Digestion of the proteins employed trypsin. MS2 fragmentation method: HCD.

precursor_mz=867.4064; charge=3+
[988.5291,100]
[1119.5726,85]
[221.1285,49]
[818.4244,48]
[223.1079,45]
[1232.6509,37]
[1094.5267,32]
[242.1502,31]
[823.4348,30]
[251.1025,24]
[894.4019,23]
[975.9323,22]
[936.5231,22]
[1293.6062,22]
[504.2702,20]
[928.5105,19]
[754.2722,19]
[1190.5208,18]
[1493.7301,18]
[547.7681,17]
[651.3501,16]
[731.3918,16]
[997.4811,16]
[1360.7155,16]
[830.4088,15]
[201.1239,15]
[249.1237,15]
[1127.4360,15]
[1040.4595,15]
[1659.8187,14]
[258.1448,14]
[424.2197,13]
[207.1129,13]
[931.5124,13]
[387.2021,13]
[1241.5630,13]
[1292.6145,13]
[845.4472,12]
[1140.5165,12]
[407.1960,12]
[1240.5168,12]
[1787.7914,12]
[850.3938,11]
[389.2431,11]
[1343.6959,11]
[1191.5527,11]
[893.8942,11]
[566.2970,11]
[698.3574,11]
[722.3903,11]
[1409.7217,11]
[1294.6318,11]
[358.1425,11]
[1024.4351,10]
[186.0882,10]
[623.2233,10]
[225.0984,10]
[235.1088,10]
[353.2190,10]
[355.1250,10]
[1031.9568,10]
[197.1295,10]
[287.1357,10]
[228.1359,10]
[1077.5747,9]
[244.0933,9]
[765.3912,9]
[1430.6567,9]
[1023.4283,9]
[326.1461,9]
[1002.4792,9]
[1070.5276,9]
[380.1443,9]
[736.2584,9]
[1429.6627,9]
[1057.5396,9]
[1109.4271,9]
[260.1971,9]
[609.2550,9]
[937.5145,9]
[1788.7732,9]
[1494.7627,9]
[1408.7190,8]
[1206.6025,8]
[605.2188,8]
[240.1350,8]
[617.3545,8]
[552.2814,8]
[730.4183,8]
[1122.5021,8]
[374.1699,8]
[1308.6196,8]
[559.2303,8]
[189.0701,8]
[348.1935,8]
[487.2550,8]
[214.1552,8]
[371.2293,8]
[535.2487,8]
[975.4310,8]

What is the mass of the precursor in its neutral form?
The value is 2599.197 Da, the product of (m/z − 1.00728) and 3.

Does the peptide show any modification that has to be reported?
No, nothing to report.

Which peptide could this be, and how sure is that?
  SYEDQMSTGQIQIMGLSNLDELK - 90%

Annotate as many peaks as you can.
mz,ion
988.53,y_9
1119.57,y_10
818.42,y_7
223.11,a_2
1232.65,y_11
251.10,b_2
504.27,y_4
754.27,b_6
731.39,y_6
1360.72,y_12
1127.44,b_10
258.14,internal-GLS
931.51,y_8
1240.52,b_11
389.24,y_3
1343.70,y_12-NH3
623.22,b_5
287.14,internal-TGQ
380.14,b_3
736.26,b_6-H2O
1109.43,b_10-H2O
260.20,y_2
605.22,b_5-H2O
240.14,internal-GLS-H2O
617.35,y_5
374.17,internal-STGQ
371.23,y_3-H2O

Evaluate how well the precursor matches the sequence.
Compared with the calculated m/z (867.4121), the error amounts to -6.6 ppm.

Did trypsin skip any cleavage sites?
None present.